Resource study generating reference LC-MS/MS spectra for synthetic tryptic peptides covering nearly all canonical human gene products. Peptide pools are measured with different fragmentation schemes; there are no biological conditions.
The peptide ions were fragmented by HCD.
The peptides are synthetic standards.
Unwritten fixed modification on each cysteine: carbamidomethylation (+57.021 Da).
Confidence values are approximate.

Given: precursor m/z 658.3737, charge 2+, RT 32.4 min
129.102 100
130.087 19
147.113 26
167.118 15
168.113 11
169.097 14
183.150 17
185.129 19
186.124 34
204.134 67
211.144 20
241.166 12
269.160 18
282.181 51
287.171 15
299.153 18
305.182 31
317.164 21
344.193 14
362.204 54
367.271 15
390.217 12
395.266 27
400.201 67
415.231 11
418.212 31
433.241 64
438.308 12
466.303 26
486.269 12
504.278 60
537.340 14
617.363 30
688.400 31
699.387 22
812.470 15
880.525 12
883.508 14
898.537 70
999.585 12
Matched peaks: 147.113 = y1 +K; 204.134 = y2 +G; 305.182 = y3 +T; 362.204 = y4 +G; 433.241 = y5 +A; 504.278 = y6 +A; 617.363 = y7 +L; 688.400 = y8 +A; 898.537 = y10 +PL; 999.585 = y11 +T; 186.124 = b2 +KG; 317.164 = b3 +M; 418.212 = b4 +T; 699.387 = b7 +PLA; 812.470 = b8 +L; 883.508 = b9 +A; 129.102 = y1-H2O; 130.087 = y1-NH3; 287.171 = y3-H2O; 344.193 = y4-H2O; 415.231 = y5-H2O; 486.269 = y6-H2O; 880.525 = y10-H2O; 168.113 = b2-H2O; 169.097 = b2-NH3; 299.153 = b3-H2O; 400.201 = b4-H2O; 390.217 = a4; 183.150 = int. PL-CO; 185.129 = int. LA; 211.144 = int. PL; 282.181 = int. PLA; 395.266 = int. PLAL; 466.303 = int. PLALA; 537.340 = int. PLALAA
Interpretation: KGMTPLALAAGTGK 0.98
Modifications: none | Chemical formula: C57H102N16O17S | Mass error: -0.1 ppm | Stretches of unproven order: K1-G2, P5-L6